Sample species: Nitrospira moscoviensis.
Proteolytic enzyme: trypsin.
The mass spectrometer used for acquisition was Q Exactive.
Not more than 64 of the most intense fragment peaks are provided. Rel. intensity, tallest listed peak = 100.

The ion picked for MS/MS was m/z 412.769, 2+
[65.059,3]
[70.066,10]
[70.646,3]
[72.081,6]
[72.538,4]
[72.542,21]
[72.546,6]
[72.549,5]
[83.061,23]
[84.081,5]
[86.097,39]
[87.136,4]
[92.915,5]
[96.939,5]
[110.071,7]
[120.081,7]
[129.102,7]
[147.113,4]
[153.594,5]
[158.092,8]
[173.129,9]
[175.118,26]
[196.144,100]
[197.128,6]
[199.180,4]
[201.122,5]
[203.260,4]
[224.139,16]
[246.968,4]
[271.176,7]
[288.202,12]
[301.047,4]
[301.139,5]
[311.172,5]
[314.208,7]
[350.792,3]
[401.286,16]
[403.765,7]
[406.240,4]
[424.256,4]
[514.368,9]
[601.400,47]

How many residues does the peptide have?
It has 8 residues.

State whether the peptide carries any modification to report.
No reportable modification.

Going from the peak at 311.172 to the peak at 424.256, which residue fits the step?
A difference of 113.084 is observed; it matches leucine or isoleucine (L/I), residue mass 113.084.

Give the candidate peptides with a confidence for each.
- GVGPLILR [0.98]

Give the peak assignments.
175.118 y1 +R
288.202 y2 +L
401.286 y3 +I
514.368 y4 +L
311.172 b4
424.256 b5 +L
158.092 y1-17
271.176 y2-17
406.240 b5-18
129.102 a2
403.765 p-18^2
70.066 imm. P
72.081 imm. V
86.097 imm. L/I

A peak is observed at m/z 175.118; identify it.
m/z 175.118 represents y1, namely the last residue (R), charge 1+.

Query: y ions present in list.
y1, y2, y3 and y4.

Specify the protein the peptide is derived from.
Uncharacterized protein (NITMOv2_3922, A0A0K2GI63), residues 161 to 168.

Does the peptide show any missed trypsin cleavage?
No.